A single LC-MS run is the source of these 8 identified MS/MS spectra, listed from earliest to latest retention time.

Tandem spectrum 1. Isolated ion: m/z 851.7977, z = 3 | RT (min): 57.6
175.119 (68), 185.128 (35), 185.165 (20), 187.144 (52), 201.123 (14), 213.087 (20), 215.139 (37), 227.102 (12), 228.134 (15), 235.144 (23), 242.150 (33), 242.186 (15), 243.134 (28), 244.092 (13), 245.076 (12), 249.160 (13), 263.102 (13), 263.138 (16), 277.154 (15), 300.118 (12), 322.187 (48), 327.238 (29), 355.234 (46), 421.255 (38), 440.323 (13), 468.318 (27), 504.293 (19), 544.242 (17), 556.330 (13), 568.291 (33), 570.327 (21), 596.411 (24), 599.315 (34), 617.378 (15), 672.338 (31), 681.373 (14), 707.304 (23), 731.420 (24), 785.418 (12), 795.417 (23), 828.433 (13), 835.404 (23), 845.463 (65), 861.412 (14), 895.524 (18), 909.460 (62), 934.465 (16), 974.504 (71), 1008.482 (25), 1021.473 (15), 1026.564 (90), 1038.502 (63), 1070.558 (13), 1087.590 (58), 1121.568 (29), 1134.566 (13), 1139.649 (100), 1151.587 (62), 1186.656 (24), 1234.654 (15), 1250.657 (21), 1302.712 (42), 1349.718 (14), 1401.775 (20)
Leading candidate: IAGLLKPDSMLYVIENNLM[Oxidation]VFR selected as M+1, firm, 99%
Cleavages seen: 18 of 21; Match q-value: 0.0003; From protein: 6-hydroxymethylpterin diphosphokinase MptE-like domain-containing protein (Cthe_2233, A3DHK6)
Matched peaks:
- y1, 175.12
- b2, 185.13
- internal PD, 213.09
- internal IE-CO, 215.14
- internal NL, 228.13
- internal YV-CO, 235.14
- b3, 242.15
- internal LK, 242.19
- internal IE, 243.13
- internal EN, 244.09
- internal LY-CO, 249.16
- internal YV, 263.14
- internal LY, 277.15
- internal PDS, 300.12
- y2, 322.19
- a4, 327.24
- b4, 355.23
- y3, 421.26
- a5, 440.32
- b5, 468.32
- y4-CH4SO, 504.29
- internal PDSML, 544.24
- y4, 568.29
- b11^2, 570.33
- b6, 596.41
- y5-CH4SO, 617.38
- y5, 681.37
- internal PDSMLY, 707.30
- y6-CH4SO, 731.42
- y6, 795.42
- y7-CH4SO, 845.46
- b9, 895.52
- y7, 909.46
- y8-CH4SO, 974.50
- y8-NH3, 1021.47
- b10, 1026.56
- y8, 1038.50
- y9-CH4SO, 1087.59
- y9-NH3, 1134.57
- b11, 1139.65
- y9, 1151.59
- y10-CH4SO, 1186.66
- y10, 1250.66
- b12, 1302.71
- y11-CH4SO, 1349.72
- b13, 1401.78

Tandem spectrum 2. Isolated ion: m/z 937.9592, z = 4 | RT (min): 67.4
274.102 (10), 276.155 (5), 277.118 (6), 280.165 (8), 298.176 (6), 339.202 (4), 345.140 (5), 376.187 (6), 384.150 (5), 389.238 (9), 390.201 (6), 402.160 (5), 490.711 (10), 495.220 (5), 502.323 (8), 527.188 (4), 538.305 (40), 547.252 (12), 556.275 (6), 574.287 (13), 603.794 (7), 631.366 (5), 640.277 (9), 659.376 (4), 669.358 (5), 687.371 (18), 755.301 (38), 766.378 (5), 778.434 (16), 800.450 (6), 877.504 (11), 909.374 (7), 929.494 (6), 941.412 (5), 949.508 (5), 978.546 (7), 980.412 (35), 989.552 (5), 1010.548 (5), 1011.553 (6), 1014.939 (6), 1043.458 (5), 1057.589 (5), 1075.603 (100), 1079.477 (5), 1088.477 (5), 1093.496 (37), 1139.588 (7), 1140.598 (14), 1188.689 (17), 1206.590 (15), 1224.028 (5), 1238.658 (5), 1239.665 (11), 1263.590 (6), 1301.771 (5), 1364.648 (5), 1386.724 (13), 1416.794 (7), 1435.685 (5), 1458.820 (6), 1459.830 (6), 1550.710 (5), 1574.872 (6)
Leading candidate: MEEHLDPGALLGTADSM[Oxidation]NFGASADILPTVFEILEK selected as M+1, good, 95%
Cleavages seen: 23 of 34; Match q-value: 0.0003; From protein: 5,10-methenyltetrahydromethanopterin hydrogenase (hmd, O27211)
Matched peaks:
- internal ADS, 274.10
- y2, 276.16
- internal FE, 277.12
- internal PTV-H2O, 280.17
- internal PTV, 298.18
- internal PGAL, 339.20
- internal GTAD, 345.14
- internal VFE, 376.19
- y3, 389.24
- internal FEI, 390.20
- b9^2, 490.71
- internal EHLD, 495.22
- y4, 502.32
- b4, 527.19
- y9^2, 538.31
- b10^2, 547.25
- internal PTVFE, 574.29
- b11^2, 603.79
- y5, 631.37
- b5, 640.28
- internal PTVFEI, 687.37
- b6, 755.30
- y6, 778.43
- y7, 877.50
- b8, 909.37
- y8, 978.55
- b9, 980.41
- b19-NH3^2, 1014.94
- y9-H2O, 1057.59
- y9, 1075.60
- b10, 1093.50
- y10, 1188.69
- b11, 1206.59
- b24^2, 1224.03
- b12, 1263.59
- y11, 1301.77
- b13, 1364.65
- y12, 1416.79
- b14, 1435.69
- b15, 1550.71
- y14, 1574.87

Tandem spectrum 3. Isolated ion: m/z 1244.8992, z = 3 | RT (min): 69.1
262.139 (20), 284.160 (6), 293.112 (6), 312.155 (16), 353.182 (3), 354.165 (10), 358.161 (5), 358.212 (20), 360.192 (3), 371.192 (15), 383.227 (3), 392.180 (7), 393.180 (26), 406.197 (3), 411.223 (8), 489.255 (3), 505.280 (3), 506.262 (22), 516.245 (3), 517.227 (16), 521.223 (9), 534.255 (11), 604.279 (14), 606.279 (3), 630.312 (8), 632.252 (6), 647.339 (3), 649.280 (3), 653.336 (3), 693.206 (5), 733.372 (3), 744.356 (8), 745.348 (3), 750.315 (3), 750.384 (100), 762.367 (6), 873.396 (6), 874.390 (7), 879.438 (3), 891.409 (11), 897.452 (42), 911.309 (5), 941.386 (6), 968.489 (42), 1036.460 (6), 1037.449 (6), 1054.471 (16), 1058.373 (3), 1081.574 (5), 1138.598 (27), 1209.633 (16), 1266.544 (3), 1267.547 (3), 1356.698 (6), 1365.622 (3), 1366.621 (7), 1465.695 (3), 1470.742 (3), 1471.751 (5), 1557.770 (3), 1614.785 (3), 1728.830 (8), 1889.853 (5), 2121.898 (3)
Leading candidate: QLEYLDEYPDVVFAC[Carbamidomethyl]C[Carbamidomethyl]GGGSNFAGIAFPFLMDK selected as M+2, firm, 99%
Cleavages seen: 23 of 32; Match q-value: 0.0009; From protein: Tryptophan synthase beta chain (trpB, A3DER4)
Matched peaks:
- y2, 262.14
- internal EY, 293.11
- internal PDV, 312.16
- b3-H2O, 353.18
- b3-NH3, 354.17
- internal LDE, 358.16
- internal PFL, 358.21
- b3, 371.19
- internal YLD, 392.18
- y3, 393.18
- internal LEY, 406.20
- internal PDVV, 411.22
- internal PFLM, 489.26
- internal FPFL, 505.28
- y4, 506.26
- b4-H2O, 516.25
- b4-NH3, 517.23
- internal EYLD, 521.22
- b4, 534.26
- internal PFLMD, 604.28
- b5-NH3, 630.31
- b5, 647.34
- y5, 653.34
- b6-H2O, 744.36
- y6, 750.38
- b6, 762.37
- b7-H2O, 873.40
- b7-NH3, 874.39
- y7-H2O, 879.44
- b7, 891.41
- y7, 897.45
- y8, 968.49
- b8-H2O, 1036.46
- b8-NH3, 1037.45
- b8, 1054.47
- y9, 1081.57
- y10, 1138.60
- y11, 1209.63
- b10, 1266.54
- b10 13C, 1267.55
- y12, 1356.70
- b11, 1365.62
- b11 13C, 1366.62
- y13, 1470.74
- y13 13C, 1471.75
- y14, 1557.77
- y15, 1614.79
- y17, 1728.83

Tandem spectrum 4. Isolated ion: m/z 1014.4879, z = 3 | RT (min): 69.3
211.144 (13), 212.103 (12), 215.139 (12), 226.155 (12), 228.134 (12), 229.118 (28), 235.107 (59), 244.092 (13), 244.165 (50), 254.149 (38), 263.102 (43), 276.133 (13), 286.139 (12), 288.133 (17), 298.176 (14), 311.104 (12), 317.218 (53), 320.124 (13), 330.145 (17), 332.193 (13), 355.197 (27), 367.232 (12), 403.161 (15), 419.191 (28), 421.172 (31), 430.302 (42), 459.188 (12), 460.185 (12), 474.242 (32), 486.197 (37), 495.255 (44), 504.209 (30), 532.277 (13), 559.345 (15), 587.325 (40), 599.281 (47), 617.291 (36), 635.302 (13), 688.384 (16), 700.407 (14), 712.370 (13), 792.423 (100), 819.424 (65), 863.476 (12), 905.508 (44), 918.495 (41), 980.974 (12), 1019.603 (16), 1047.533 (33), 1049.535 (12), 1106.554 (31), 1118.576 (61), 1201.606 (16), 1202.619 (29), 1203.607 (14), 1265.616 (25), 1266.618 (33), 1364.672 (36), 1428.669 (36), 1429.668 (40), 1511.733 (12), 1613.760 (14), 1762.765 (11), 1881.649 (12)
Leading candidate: DFGTTILAC[Carbamidomethyl]TPSYALYM[Oxidation]AEVMEELGIK selected as M+2, firm, 99%
Cleavages seen: 14 of 26; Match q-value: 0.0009; From protein: Phenylacetate-coenzyme A ligase (Cthe_0615, A3DD21)
Matched peaks:
- a2, 235.11
- b2, 263.10
- internal TPS, 286.14
- y3, 317.22
- b3, 320.12
- b4-H2O, 403.16
- internal PSYA, 419.19
- b4, 421.17
- y4, 430.30
- b5-H2O, 504.21
- internal PSYAL, 532.28
- y5, 559.35
- b6-H2O, 617.29
- b6, 635.30
- y6, 688.38
- b8, 819.42
- y8, 918.50
- y9, 1047.53
- y10, 1118.58
- y11-CH4SO, 1201.61
- y11-CH4SO 13C, 1202.62
- y11, 1265.62
- y11 13C, 1266.62
- y12-CH4SO, 1364.67
- y12, 1428.67
- y12 13C, 1429.67

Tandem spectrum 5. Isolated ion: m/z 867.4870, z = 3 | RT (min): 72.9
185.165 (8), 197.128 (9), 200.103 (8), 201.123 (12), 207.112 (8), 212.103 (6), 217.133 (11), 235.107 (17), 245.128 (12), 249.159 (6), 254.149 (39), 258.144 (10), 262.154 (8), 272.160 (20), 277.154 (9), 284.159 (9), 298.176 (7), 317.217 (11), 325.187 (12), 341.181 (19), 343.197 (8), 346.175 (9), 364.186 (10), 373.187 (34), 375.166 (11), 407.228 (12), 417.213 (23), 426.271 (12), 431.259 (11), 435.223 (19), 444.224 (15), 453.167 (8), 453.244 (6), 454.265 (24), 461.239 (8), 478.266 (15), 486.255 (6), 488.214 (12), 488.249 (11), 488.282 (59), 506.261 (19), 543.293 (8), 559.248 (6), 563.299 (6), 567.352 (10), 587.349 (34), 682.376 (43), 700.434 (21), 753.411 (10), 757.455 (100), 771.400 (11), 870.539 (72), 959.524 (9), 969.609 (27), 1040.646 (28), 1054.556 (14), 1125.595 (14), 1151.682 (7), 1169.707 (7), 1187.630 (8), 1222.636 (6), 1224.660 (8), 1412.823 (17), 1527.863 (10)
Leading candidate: ASLYAPVSGIIDPFQAVIGLVGNGLK selected as M+1, firm, 99%
Cleavages seen: 15 of 25; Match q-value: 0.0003; From protein: Glycerol-3-phosphate dehydrogenase (COPRO5265_0270, B5Y791)
Matched peaks:
- internal PV, 197.13
- internal QA, 200.10
- internal SL, 201.12
- internal YA-CO, 207.11
- internal PF-CO, 217.13
- internal YA, 235.11
- internal PF, 245.13
- internal LY-CO, 249.16
- b3-H2O, 254.15
- internal SGI, 258.14
- b3, 272.16
- internal LY, 277.15
- internal PVS, 284.16
- y3, 317.22
- internal PVSG, 341.18
- internal SLY-H2O, 346.18
- internal SLY, 364.19
- internal PFQ, 373.19
- a4, 407.23
- b4-H2O, 417.21
- y4, 431.26
- b4, 435.22
- internal PFQA, 444.22
- internal PVSGI, 454.27
- a5, 478.27
- internal DPFQ, 488.21
- b5-H2O, 488.25
- y5, 488.28
- b5, 506.26
- internal PFQAV, 543.29
- internal PVSGII, 567.35
- y6, 587.35
- y7, 700.43
- y8, 757.46
- b8-H2O, 771.40
- y9, 870.54
- b10, 959.52
- y10, 969.61
- y11, 1040.65
- y12-NH3, 1151.68
- b12, 1187.63
- y14, 1412.82
- y15, 1527.86

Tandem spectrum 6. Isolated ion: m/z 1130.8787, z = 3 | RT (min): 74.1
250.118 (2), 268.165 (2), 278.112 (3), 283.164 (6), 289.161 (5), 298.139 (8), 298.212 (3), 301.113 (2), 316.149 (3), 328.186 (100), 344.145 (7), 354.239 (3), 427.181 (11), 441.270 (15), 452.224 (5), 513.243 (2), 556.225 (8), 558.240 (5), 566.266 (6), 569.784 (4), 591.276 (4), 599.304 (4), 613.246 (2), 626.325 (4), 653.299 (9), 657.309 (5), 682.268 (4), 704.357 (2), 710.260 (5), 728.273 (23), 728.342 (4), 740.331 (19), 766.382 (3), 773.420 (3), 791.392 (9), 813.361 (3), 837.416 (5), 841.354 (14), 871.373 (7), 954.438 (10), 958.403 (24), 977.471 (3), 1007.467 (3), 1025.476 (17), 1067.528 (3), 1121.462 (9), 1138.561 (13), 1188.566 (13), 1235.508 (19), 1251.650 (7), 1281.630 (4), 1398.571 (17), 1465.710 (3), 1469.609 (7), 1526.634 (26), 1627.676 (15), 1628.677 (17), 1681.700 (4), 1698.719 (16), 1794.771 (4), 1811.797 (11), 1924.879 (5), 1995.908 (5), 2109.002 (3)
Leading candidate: DVLLPEAEEGDILAILATGAYNYSMSSNYNR selected as M+1, firm, 99%
Cleavages seen: 20 of 30; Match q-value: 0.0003; From protein: Diaminopimelate decarboxylase (lysA, A3DD89)
Matched peaks:
- internal YN-CO, 250.12
- internal YN, 278.11
- y2, 289.16
- internal PEA, 298.14
- internal ILA, 298.21
- b3, 328.19
- y7-H2O^2, 427.18
- b4, 441.27
- y3, 452.22
- internal PEAEE, 556.23
- y4, 566.27
- internal PEAEEG, 613.25
- y5, 653.30
- y6, 740.33
- y15-NH3^2, 841.35
- y7, 871.37
- y17-NH3^2, 954.44
- y8, 958.40
- y9, 1121.46
- y22-H2O^2, 1188.57
- y10, 1235.51
- y11, 1398.57
- y12, 1469.61
- y13, 1526.63
- y14, 1627.68
- y14 13C, 1628.68
- y15-NH3, 1681.70
- y15, 1698.72
- y16-NH3, 1794.77
- y16, 1811.80
- y17, 1924.88
- y18, 1995.91
- y19, 2109.00

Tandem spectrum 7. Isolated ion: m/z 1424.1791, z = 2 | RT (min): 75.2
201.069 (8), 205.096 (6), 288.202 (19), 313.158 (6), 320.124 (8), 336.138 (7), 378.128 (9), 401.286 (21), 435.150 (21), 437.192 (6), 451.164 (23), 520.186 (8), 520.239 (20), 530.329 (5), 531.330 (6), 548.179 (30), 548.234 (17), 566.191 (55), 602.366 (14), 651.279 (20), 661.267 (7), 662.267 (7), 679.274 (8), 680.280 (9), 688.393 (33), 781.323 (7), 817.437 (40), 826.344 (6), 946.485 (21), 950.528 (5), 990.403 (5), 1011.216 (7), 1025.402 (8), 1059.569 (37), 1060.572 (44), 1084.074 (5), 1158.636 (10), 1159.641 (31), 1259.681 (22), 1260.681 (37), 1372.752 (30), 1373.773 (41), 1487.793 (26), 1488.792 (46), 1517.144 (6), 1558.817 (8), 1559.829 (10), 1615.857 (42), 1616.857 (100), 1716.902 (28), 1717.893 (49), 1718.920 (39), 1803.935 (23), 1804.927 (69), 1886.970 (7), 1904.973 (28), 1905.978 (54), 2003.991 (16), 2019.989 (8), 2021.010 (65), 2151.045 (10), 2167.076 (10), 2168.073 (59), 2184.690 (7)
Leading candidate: MGFDDIFDTSTGADLTVLEESAELLR selected as M+2, firm, 99%
Cleavages seen: 21 of 25; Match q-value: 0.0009; From protein: Hydrogenase, Fe-only (Cthe_0430, A3DCI9)
Matched peaks:
- y2, 288.20
- internal GFD, 320.12
- b3, 336.14
- internal FDD, 378.13
- y3, 401.29
- internal GFDD, 435.15
- b4, 451.16
- y4, 530.33
- y4 13C, 531.33
- b5-H2O, 548.18
- b5, 566.19
- a6, 651.28
- b6-H2O, 661.27
- b6-H2O 13C, 662.27
- b6, 679.27
- b6 13C, 680.28
- y6, 688.39
- y7, 817.44
- b7, 826.34
- y8, 946.49
- y9, 1059.57
- y9 13C, 1060.57
- y10, 1158.64
- y10 13C, 1159.64
- y11, 1259.68
- y11 13C, 1260.68
- y12, 1372.75
- y13, 1487.79
- y13 13C, 1488.79
- y14, 1558.82
- y14 13C, 1559.83
- y15, 1615.86
- y15 13C, 1616.86
- y16, 1716.90
- y16 13C, 1717.89
- y17, 1803.94
- y17 13C, 1804.93
- y18-H2O, 1886.97
- y18, 1904.97
- y18 13C, 1905.98
- y19, 2019.99
- y20, 2167.08
- y20 13C, 2168.07

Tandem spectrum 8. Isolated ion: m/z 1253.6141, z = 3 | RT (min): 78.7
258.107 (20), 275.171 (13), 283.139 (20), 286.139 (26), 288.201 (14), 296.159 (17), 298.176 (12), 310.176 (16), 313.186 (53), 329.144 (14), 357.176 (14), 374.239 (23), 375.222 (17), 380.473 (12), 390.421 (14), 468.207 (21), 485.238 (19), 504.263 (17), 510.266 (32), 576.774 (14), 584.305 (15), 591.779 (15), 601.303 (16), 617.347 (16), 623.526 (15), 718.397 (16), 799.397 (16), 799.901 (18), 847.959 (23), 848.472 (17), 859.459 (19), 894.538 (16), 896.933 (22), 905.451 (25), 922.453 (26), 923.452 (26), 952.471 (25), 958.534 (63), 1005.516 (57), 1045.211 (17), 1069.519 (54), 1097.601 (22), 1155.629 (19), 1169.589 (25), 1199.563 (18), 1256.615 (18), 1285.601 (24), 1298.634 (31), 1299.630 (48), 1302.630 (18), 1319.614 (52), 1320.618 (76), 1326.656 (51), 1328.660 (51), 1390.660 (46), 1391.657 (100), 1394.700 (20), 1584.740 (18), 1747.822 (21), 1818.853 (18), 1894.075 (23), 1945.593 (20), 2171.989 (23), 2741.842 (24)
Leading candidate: QALGDVNTNQSAVLNAQTIAEQ[Deamidated]VASYFGM[Oxidation]TLEDLK selected as M+2, good, 85%
Cleavages seen: 16 of 34; From protein: Chromosomal replication initiator protein DnaA (dnaA, B5Y6N7)
Matched peaks:
- internal LGD, 286.14
- b3-NH3, 296.16
- b3, 313.19
- internal DVN, 329.14
- internal ALGD, 357.18
- y3, 375.22
- b5-NH3, 468.21
- b5, 485.24
- y4, 504.26
- b6, 584.31
- y5, 617.35
- y6, 718.40
- b8, 799.40
- y8, 922.45
- y8 13C, 923.45
- y9, 1069.52
- b12, 1199.56
- b13, 1298.63
- b13 13C, 1299.63
- y11, 1319.61
- y11 13C, 1320.62
- y12-CH4SO, 1326.66
- y12, 1390.66
- y12 13C, 1391.66
- b14-NH3, 1394.70
- y15, 1747.82
- y16, 1818.85

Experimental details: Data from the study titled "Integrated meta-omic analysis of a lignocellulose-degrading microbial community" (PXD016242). The digesting enzyme was trypsin. MS/MS on Q Exactive, fragmentation by HCD.